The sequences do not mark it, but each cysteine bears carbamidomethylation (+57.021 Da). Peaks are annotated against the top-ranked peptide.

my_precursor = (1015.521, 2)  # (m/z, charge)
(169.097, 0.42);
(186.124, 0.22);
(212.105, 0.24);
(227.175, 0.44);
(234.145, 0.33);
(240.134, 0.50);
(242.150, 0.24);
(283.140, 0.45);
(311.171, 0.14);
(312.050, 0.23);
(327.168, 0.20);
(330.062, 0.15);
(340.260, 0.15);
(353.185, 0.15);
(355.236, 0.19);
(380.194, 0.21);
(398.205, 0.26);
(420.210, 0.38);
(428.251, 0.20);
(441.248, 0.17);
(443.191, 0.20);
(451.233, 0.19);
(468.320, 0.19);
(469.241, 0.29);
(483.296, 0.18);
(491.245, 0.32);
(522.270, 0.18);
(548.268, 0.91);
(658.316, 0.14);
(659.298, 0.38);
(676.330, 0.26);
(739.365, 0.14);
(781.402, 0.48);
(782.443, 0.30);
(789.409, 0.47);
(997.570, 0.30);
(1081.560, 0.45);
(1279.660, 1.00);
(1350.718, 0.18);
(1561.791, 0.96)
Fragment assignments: y4 428.251 | y10 1081.560 | y12 +PT 1279.660 | y13 +A 1350.718 | y15 +PN 1561.791 | y15^2 781.402 | b4 327.168 | b5 +A 398.205 | b6 +A 469.241 | b3-18 212.105 | b5-18 380.194 | b6-18 451.233 | a6 441.248 | internal AAP 240.134 | internal APN 283.140 | internal AAPA 311.171 | internal PAAPNA 522.270
Likeliest peptide: SAAPAAPNAPTPTAQQQPSPK
Probability: 0.90
Other candidates: none close
PTMs: none | Elemental formula: C87H140N26O30 | Calculated mass: 2029.0229 Da | Intensity explained: 48% | Cleavages seen: 7 of 20 | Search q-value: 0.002 | Observed mass: 2029.027 Da | Peptide ends: one end was not made by the enzyme

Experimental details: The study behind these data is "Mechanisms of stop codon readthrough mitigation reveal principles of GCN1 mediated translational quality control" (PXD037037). The study covers Caenorhabditis elegans and Homo sapiens. Enzymatic digestion was performed using trypsin. Measured on Q Exactive HF (HCD).